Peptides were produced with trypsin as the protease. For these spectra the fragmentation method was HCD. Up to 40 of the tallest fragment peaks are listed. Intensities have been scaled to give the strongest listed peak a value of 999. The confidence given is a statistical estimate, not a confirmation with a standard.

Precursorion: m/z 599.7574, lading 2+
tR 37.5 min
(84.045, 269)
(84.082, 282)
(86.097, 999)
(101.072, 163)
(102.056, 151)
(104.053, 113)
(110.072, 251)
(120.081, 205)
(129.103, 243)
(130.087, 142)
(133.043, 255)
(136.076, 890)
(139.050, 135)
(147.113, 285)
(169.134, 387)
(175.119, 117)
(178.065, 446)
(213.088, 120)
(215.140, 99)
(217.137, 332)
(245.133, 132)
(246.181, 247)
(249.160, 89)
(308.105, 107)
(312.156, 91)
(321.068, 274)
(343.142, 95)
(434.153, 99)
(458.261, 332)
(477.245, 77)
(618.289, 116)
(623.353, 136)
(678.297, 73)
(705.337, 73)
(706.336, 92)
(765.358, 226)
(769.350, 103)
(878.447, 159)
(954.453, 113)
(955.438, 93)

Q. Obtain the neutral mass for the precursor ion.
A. 1197.500 Da, found by subtracting 1.00728 from the m/z and multiplying the difference by 2.

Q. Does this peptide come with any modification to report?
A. Yes, carbamidomethylation on C1, carbamidomethylation on C2 and carbamidomethylation on C5.

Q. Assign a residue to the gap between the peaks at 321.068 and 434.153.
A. The interval measures 113.085 and matches leucine or isoleucine (L/I), residue mass 113.084.

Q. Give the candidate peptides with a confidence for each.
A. C(cam)C(cam)IFC(cam)PDVK
How sure: 0.99

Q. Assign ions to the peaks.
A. y1 (147.11), y2 (246.18), y4 (458.26), y5 (618.29), y6 (765.36), y7 (878.45), b2 (321.07), b3 (434.15), y1-H2O (129.10), y1-NH3 (130.09), a1 (133.04), internal PDV (312.16), immonium K-NH3 (84.08), immonium L/I (86.10), immonium F (120.08)

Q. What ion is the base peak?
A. The signal at m/z 86.097 is annotated immonium L/I: the immonium ion of leucine or isoleucine.